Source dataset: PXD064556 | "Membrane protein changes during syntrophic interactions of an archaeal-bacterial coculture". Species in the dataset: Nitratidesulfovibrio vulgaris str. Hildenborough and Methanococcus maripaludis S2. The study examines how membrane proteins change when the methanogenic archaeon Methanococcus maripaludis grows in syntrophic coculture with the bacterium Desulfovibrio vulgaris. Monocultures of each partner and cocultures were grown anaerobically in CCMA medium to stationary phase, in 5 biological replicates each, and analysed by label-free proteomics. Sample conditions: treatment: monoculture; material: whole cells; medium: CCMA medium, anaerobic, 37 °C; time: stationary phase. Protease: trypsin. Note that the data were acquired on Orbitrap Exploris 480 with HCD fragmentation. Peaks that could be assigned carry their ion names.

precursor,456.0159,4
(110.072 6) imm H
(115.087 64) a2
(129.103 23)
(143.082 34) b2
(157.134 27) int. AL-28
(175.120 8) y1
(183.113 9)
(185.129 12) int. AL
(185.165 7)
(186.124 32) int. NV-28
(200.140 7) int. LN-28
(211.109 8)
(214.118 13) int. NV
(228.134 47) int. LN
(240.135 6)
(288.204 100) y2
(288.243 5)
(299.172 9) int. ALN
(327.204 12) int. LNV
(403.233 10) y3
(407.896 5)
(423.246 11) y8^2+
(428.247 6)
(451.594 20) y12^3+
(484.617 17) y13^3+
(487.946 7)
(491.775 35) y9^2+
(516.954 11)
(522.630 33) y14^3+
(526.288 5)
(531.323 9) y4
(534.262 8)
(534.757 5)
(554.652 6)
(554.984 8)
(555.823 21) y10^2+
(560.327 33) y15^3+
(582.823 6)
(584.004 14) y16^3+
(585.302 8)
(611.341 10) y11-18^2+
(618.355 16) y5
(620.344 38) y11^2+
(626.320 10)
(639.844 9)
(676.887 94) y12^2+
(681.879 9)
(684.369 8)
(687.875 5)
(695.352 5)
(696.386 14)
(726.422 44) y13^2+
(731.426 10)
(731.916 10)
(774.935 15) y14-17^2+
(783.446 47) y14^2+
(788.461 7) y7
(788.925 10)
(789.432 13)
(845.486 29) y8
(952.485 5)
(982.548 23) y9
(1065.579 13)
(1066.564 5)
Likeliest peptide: AALNVIEKHGGISKDIR
Estimated confidence: 99%
Calculated mass: 1820.0268 Da | Precursor error: +4.2 ppm | Cleavages seen: 15 of 16 | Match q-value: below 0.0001 | From protein: 3-isopropylmalate dehydratase large subunit (leuC, Q6LY44) | Taxon: Methanococcus maripaludis